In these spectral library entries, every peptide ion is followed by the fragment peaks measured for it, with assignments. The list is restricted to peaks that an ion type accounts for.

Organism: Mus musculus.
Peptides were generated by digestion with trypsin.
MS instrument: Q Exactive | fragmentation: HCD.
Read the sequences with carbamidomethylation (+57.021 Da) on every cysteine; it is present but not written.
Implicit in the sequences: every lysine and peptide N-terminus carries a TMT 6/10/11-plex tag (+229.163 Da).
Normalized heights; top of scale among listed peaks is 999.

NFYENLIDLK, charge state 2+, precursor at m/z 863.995
120.081 54 imm(F)
136.076 51 imm(Y)
230.170 999 tag ion
316.218 138 a(1)
344.213 545 b(1)
376.276 393 y(1)
463.288 237 a(2)
489.360 818 y(2)
491.282 287 b(2)
604.387 170 y(3)
626.351 92 a(3)
654.346 162 b(3)
717.471 108 y(4)
755.391 43 a(4)
783.389 134 b(4)
830.558 39 y(5)
855.482 47 precursor-NH3++
897.432 250 b(5)
944.598 41 y(6)
982.523 54 a(6)
1010.516 133 b(6)
1073.641 36 y(7)
1123.597 42 b(7)
1238.624 103 b(8)
Estimated confidence: 99%

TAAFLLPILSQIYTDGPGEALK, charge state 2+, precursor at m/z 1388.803
120.081 50 imm(F)
183.149 102 int LP-CO
211.144 98 int LP
216.098 36 int SQ
230.170 385 tag ion
303.223 107 a(1)
324.228 59 int LLP
331.218 288 b(1)
374.260 116 a(2)
376.276 314 y(1)
384.244 50 b(2)-H2O
402.255 512 b(2)
445.298 137 a(3)
473.293 835 b(3)
489.360 116 y(2)
560.398 173 y(3)
592.365 228 a(4)
620.361 999 b(4)
689.440 29 y(4)
705.450 119 a(5)
733.445 773 b(5)
818.533 54 a(6)
843.517 70 y(6)
846.529 400 b(6)
882.522 28 y(7)-H2O
900.536 400 y(7)
1015.561 32 y(8)
1056.667 29 b(8)
1116.604 28 y(9)
1279.673 28 y(10)
Estimated confidence: 99%

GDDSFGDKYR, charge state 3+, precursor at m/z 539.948
112.087 119 imm(R-NH3)
120.081 605 imm(F)
136.076 221 imm(Y)
158.093 216 y(1)-NH3
175.119 684 y(1)
230.170 999 tag ion
338.183 105 y(2)
348.224 641 y(3)++
402.219 373 b(2)
517.246 776 b(3)
551.299 430 y(7)++
586.268 106 b(4)-H2O
604.278 329 b(4)
608.813 118 y(8)++
640.830 138 b(8)++
923.393 246 b(7)
Estimated confidence: 99%

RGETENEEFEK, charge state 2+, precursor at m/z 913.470
230.171 999 tag ion
376.276 619 y(1)
386.272 284 b(1)
505.319 188 y(2)
555.308 80 b(3)-NH3
572.334 163 b(3)
652.388 216 y(3)
781.430 115 y(4)
802.426 104 b(5)
904.462 164 precursor-H2O++
904.960 619 precursor-NH3++
1024.515 94 y(6)
1174.554 45 b(8)
1422.672 86 y(10)-H2O
1440.664 95 y(10)
1450.656 104 b(10)
Estimated confidence: 99%

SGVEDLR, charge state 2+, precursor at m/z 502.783
112.087 31 imm(R-NH3)
157.109 27 y(1)-H2O
158.093 94 y(1)-NH3
175.119 328 y(1)
230.171 192 tag ion
271.177 117 y(2)-NH3
288.203 999 y(2)
317.203 62 b(1)
374.224 64 b(2)
445.298 65 a(3)
473.293 95 b(3)
574.341 26 a(4)
602.335 103 b(4)
717.362 325 b(5)
Estimated confidence: 99%

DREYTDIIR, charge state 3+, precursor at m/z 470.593
102.056 63 imm(E)
112.087 86 imm(R-NH3)
136.076 391 imm(Y)
158.093 144 y(1)-NH3
175.119 633 y(1)
230.170 130 tag ion
251.153 133 b(2)++
271.177 99 y(2)-NH3
288.204 91 y(2)
315.675 47 b(3)++
345.198 126 b(1)
401.288 330 y(3)
447.729 41 b(5)++
484.272 111 b(2)-NH3
505.244 999 b(6)++
516.315 115 y(4)
561.787 40 b(7)++
562.288 42 b(7)++ isotope
613.315 212 b(3)-NH3
617.362 80 y(5)
780.427 40 y(6)
1009.478 65 b(6)
Estimated confidence: 99%